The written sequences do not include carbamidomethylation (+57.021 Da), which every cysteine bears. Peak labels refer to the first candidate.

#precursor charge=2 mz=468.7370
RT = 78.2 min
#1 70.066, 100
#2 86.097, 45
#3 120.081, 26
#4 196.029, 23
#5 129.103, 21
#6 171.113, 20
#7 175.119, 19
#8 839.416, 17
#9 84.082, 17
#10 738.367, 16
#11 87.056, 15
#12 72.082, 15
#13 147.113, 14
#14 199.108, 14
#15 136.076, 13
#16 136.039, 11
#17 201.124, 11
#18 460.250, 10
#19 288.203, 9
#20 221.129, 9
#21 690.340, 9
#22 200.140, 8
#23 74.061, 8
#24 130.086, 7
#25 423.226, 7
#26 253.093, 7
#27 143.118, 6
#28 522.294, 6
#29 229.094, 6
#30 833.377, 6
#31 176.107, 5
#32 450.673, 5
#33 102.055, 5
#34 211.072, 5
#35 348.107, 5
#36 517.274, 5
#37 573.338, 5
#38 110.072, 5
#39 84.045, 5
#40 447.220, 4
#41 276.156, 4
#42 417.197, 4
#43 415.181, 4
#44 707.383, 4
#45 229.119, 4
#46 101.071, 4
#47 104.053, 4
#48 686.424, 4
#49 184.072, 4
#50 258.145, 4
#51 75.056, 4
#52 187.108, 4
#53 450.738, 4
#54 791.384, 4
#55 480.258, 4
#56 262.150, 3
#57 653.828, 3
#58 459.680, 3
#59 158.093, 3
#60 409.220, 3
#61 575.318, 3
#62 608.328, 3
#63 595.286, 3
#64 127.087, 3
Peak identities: 147.113 y1, 276.156 y2, 423.226 y3, 522.294 y4, 738.367 y6, 839.416 y7, 199.108 b2, 415.181 b4, 129.103 y1-H2O, 130.086 y1-NH3, 258.145 y2-H2O, 171.113 a2, 417.197 TTDV internal, 70.066 immonium P, 72.082 immonium V, 74.061 immonium T, 84.045 immonium E-H2O, 84.082 immonium K-NH3, 102.055 immonium E, 120.081 immonium F
ID: PTTDVFEK, 0.99
Modified residues: none
Elemental formula: C42H65N9O15
Monoisotopic mass: 935.4600 Da
Error: -0.6 ppm
Intensity explained: 50%
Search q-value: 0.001
Measured neutral mass: 935.459 Da
Order not shown by the fragments: T3-D4

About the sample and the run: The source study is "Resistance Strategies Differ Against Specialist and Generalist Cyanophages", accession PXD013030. Experimental condition: organism: Synechococcus; treatment: cyanophage infection. Protease for the digest: trypsin. Precursors were fragmented using HCD; instrument: Q Exactive.